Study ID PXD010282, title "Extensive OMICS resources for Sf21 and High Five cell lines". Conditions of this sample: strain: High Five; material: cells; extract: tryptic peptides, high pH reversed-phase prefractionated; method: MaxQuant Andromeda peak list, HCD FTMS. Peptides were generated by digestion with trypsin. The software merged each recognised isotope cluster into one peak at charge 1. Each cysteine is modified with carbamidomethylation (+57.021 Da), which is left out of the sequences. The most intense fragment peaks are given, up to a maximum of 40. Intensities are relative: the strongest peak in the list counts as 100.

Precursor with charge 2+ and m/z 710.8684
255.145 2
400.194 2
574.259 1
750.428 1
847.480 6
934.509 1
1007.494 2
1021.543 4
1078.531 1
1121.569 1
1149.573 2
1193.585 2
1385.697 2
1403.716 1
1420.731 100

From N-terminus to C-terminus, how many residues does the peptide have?
It contains 15 residues.

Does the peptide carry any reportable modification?
No, none to report.

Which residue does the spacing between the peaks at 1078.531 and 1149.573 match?
The gap is 71.042, which matches alanine (A), residue mass 71.037.

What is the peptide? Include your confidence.
ARGDSSPPPAAAAPR
Confidence: firm

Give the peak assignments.
750.428: y8, 847.480: y9, 934.509: y10, 1021.543: y11, 1193.585: y13, 400.194: b4, 574.259: b6, 1007.494: b11, 1078.531: b12, 1149.573: b13, 255.145: y2-17, 1121.569: a13, 1420.731: precursor

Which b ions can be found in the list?
b4, b6, b11, b12 and b13.

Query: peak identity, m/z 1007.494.
You are looking at b11 at m/z 1007.494, which corresponds to the first 11 residues (ARGDSSPPPAA), charge 1+.